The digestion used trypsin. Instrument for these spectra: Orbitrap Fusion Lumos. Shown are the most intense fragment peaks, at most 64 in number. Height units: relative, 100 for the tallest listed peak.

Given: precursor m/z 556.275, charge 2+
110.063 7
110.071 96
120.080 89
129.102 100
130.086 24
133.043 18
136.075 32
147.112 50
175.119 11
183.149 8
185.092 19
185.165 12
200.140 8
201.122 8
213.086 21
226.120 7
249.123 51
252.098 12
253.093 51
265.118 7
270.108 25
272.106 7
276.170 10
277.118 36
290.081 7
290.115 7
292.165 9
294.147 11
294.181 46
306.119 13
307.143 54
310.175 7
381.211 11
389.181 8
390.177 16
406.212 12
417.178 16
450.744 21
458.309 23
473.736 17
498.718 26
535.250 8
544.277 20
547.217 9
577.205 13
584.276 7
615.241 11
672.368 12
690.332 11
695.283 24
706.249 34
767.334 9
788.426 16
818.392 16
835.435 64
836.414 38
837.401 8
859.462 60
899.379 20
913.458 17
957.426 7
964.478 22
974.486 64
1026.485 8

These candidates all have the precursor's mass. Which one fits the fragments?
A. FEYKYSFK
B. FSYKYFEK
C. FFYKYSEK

The answer is A. Count the b and y ions that match: 8 for A, 3 for B and 3 for C.

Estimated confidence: 99%
Ion assignments: {"120.080": "imm(F)", "129.102": "y1-H2O", "130.086": "y1-NH3", "136.075": "imm(Y)", "147.112": "y1", "249.123": "a2", "276.170": "y2-H2O", "277.118": "b2", "294.181": "y2", "381.211": "y3", "473.736": "y7-H2O++", "544.277": "y4", "672.368": "y5", "835.435": "y6", "964.478": "y7"}